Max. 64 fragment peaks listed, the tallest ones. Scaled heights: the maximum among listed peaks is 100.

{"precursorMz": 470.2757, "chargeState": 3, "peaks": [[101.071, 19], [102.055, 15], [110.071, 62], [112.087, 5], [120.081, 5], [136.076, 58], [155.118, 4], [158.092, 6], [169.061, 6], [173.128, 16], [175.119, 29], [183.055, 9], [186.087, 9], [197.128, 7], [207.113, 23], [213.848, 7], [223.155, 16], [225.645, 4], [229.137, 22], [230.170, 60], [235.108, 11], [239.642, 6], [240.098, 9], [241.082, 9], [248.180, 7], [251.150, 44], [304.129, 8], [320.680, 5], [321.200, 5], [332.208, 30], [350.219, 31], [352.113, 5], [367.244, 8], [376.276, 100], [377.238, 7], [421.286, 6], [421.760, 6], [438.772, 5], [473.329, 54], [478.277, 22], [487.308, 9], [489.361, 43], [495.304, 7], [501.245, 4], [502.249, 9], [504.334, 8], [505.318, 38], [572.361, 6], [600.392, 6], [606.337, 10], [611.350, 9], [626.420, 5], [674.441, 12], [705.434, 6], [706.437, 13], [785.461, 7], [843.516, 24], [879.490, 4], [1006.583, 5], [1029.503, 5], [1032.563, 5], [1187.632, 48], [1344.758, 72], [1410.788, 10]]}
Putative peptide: HLVQQEGQLK[+229.1629]
Conf.: secure
Also possible: none close
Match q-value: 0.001
Explained peaks:
mz,ion
376.28,y1
110.07,Imm-H
230.17,whole tag
251.15,b2
489.36,y2
350.22,b3
332.21,b3-H2O
478.28,b4
101.07,Imm-Q
223.16,a2
102.06,Imm-E
674.44,y4
606.34,b5
239.64,b4(2+)
600.39,y3-NH3

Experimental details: Sample organism: Homo sapiens. Recorded for this sample: material: esophageal biopsy; multiplexed: Barrett's esophagus, paired adjacent normal and non-Barrett's control biopsies. The protease used was trypsin. What were the spectra measured on? Q Exactive HF-X. Charge deconvolution was applied to those fragments whose charge was readable.